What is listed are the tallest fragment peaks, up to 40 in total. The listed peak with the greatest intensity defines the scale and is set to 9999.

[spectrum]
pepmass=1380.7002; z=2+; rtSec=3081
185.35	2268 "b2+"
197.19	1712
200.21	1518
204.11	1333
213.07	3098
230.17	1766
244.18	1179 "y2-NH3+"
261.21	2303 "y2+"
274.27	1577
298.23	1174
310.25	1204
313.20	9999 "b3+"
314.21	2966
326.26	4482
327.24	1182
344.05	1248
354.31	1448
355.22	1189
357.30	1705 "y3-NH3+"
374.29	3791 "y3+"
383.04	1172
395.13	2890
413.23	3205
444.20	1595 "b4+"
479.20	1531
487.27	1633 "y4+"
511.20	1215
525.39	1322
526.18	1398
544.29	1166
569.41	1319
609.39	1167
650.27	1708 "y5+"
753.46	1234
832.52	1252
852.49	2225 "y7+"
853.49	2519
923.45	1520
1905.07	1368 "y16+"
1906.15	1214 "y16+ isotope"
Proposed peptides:
* IAQMPDLSPVLNQMQEISDYILNK	strong
Chemical formula: C121H198N30O39S2
Monoisotopic mass: 2759.3874 Da
Precursor mass error: -0.6 ppm
Matched intensity: 39%
Cleavages seen: 9 of 23
Protein match: Presequence protease, mitochondrial (413657, A0A7M7H675)
Taxon: Apis mellifera
Precursor neutral mass: 2759.386 Da

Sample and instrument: The sample derives from Apis mellifera. Recorded for this sample: material: hemocytes; extract: cell-surface tryptic shaving peptides. Protein digestion was performed with trypsin. The instrument in this experiment was Orbitrap Exploris 240; ions were fragmented by HCD. Fragment tolerance: 0.5 m/z.